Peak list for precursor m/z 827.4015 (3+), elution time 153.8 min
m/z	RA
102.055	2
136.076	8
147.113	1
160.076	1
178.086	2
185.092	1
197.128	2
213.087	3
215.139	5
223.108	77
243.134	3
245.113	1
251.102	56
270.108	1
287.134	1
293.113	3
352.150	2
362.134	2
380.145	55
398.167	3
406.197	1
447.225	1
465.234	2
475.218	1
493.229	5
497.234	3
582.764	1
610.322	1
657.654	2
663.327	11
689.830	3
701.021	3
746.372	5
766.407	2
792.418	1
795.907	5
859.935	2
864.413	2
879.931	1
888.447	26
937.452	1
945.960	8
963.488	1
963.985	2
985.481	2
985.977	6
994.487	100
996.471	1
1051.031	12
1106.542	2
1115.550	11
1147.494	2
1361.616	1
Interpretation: SYELPDGQVITIGNERFRC[+57.0215]PE (confident)
PTMs: carbamidomethylation on C19
Chemical formula: C107H166N30O36S
Calculated monoisotopic mass: 2479.1802 Da
Error: +1.0 ppm
Share of listed intensity explained: 94%
Measured neutral mass: 2479.183 Da
Annotated peaks: imm E at 102.055, imm Y at 136.076, internal PD-28 at 185.092, internal IT-18 at 197.128, internal PD at 213.087, internal IT at 215.139, a2 at 223.108, internal EL at 243.134, y2 at 245.113, b2 at 251.102, internal PDG at 270.108, internal YE at 293.113, a3 at 352.150, b3-18 at 362.134, b3 at 380.145, internal PDGQ at 398.167, internal YEL at 406.197, a4 at 465.234, b4-18 at 475.218, b4 at 493.229, y7^2 at 497.234, y9^2 at 582.764, internal PDGQVI at 610.322, y11^2 at 689.830, y18^3 at 701.021, y12^2 at 746.372, y13^2 at 795.907, y14^2 at 859.935, y6 at 864.413, y15-17^2 at 879.931, y15^2 at 888.447, y16-17^2 at 937.452, y16^2 at 945.960, y17-18^2 at 985.481, y17-17^2 at 985.977, y17^2 at 994.487, y18^2 at 1051.031, y19-18^2 at 1106.542, y19^2 at 1115.550, y9-17 at 1147.494, y11-17 at 1361.616

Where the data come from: Derived from Homo sapiens. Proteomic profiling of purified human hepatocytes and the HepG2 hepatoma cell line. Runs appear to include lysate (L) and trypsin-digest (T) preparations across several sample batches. Sample conditions: method: Q Exactive, LC-MS/MS. Fragmentation used: HCD.